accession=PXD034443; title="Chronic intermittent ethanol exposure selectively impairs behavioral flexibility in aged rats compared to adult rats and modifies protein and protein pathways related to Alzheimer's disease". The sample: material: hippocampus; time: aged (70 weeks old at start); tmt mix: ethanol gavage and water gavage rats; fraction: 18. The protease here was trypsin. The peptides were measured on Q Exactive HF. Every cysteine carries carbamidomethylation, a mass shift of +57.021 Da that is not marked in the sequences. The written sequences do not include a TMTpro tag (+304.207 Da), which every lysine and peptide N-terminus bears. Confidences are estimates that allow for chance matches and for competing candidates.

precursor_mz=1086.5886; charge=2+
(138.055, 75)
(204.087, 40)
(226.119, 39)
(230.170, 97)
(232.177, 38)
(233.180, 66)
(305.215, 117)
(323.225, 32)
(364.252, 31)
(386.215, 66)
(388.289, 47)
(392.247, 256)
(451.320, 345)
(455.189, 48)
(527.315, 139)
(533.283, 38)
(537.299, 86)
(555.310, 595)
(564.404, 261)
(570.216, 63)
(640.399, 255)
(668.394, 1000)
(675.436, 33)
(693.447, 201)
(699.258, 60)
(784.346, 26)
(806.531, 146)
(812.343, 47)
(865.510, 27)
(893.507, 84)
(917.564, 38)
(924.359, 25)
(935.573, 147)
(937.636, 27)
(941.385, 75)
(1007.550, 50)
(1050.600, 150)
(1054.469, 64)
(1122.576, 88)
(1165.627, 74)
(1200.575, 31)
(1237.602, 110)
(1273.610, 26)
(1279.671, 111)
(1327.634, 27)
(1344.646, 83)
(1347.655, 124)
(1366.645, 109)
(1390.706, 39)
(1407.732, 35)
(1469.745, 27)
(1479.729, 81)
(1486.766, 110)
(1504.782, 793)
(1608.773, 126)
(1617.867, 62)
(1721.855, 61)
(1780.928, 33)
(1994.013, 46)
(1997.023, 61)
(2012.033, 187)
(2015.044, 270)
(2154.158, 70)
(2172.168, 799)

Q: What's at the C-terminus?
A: It is lysine (K).

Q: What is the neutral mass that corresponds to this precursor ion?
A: From (m/z − 1.00728) × 2 we get 2171.163 Da.

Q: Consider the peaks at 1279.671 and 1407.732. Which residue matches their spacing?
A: Delta = 128.061; match: glutamine (Q) (residue mass 128.059).

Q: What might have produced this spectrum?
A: SYLPQNDDELELK 99%

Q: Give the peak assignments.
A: 451.320 -> y_1+; 564.404 -> y_2+; 693.447 -> y_3+; 806.531 -> y_4+; 935.573 -> y_5+; 1050.600 -> y_6+; 1165.627 -> y_7+; 1279.671 -> y_8+; 1407.732 -> y_9+; 1504.782 -> y_10+; 1617.867 -> y_11+; 1780.928 -> y_12+; 392.247 -> b_1+; 555.310 -> b_2+; 668.394 -> b_3+; 893.507 -> b_5+; 1007.550 -> b_6+; 1122.576 -> b_7+; 1237.602 -> b_8+; 1366.645 -> b_9+; 1479.729 -> b_10+; 1608.773 -> b_11+; 1721.855 -> b_12+; 675.436 -> y_3-H2O+; 917.564 -> y_5-H2O+; 1390.706 -> y_9-NH3+; 1486.766 -> y_10-H2O+; 537.299 -> b_2-H2O+; 364.252 -> a_1+; 527.315 -> a_2+; 640.399 -> a_3+; 865.510 -> a_5+; 2172.168 -> p+; 226.119 -> int PQ; 455.189 -> int PQND; 570.216 -> int PQNDD; 699.258 -> int PQNDDE; 305.215 -> whole tag